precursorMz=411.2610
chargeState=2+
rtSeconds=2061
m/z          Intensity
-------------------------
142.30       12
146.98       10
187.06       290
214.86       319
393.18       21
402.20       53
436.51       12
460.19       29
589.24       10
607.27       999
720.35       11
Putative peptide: TLFTVLK
Assignment confidence: very high
Precursor error: +2.0 ppm
Explained intensity: 97%
Bond coverage: 4 of 6
Source protein: Multifunctional fusion protein (murB, B2UPW2)
Protein positions: 262-268
Precursor neutral mass: 820.507 Da
Interpreted peaks:
146.98 → y1
187.06 → a2
214.86 → b2
402.20 → parent-H2O++
460.19 → y4
589.24 → y5-H2O
607.27 → y5
720.35 → y6

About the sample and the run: Organism: Akkermansia muciniphila ATCC BAA-835. Cell pellets lysed in SDS/DTT buffer by sonication; 40 µg protein run on a Bis-Tris gel, each lane cut into 3 slices, in-gel trypsin digestion; nLC-MS/MS on LTQ-Orbitrap XL, MaxQuant label-free quantification. The sample: strain: Muc T (ATCC BAA-835); material: cells; genotype: wild type; medium: basal medium with 0.5% purified mucin; time: 15 h. Peptides were generated by digestion with trypsin. The peptide ions were fragmented by CID. Expect fragment mass errors of up to 0.5 m/z.